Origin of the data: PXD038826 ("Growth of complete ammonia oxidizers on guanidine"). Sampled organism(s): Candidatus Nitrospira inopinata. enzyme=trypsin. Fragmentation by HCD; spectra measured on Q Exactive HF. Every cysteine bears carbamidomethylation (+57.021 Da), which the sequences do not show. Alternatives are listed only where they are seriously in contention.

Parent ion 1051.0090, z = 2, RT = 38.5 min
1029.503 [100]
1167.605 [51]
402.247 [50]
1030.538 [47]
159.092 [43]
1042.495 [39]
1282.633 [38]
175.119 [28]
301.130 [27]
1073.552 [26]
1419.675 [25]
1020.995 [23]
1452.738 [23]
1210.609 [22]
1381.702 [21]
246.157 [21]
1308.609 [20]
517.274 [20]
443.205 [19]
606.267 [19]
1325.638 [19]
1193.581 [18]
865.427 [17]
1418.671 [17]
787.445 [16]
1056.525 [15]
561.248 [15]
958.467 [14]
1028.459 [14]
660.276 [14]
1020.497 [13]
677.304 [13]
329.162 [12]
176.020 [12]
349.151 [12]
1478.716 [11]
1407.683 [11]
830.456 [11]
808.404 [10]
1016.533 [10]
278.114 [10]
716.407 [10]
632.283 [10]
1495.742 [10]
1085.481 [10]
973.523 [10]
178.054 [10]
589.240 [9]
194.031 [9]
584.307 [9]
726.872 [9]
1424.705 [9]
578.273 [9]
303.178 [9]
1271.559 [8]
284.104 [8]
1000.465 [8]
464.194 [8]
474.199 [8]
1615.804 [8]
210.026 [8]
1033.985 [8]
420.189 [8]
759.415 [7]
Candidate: AAWNYAVDHGWAAK[Carbamyl]DVQR
Reliability: 90%
PTMs: carbamylation on K14
Formula: C94H133N29O27
Precursor mass error: +5.2 ppm
Matched intensity: 50%
Bonds covered: 14 of 17
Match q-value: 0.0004
Protein's organism: Candidatus Nitrospira
Measured neutral mass: 2100.003 Da
Ions assigned: imm. W at 159.092 | y1 at 175.119 | internal-NY at 278.114 | internal-WN at 301.130 | y2 at 303.178 | b3 at 329.162 | internal-NYA at 349.151 | y3 at 402.247 | b4 at 443.205 | internal-WNY at 464.194 | y4 at 517.274 | a5 at 578.273 | b5-NH3 at 589.240 | b5 at 606.267 | b6-NH3 at 660.276 | b6 at 677.304 | y6 at 759.415 | y7 at 830.456 | a9 at 1000.465 | y8 at 1016.533 | b9 at 1028.459 | p-NH3^2+ at 1042.495 | y9-NH3 at 1056.525 | y9 at 1073.552 | b10 at 1085.481 | y10-NH3 at 1193.581 | y10 at 1210.609 | b11 at 1271.559 | y11-NH3 at 1308.609 | y11 at 1325.638 | y12-NH3 at 1407.683 | y12 at 1424.705 | y13-NH3 at 1478.716 | y13 at 1495.742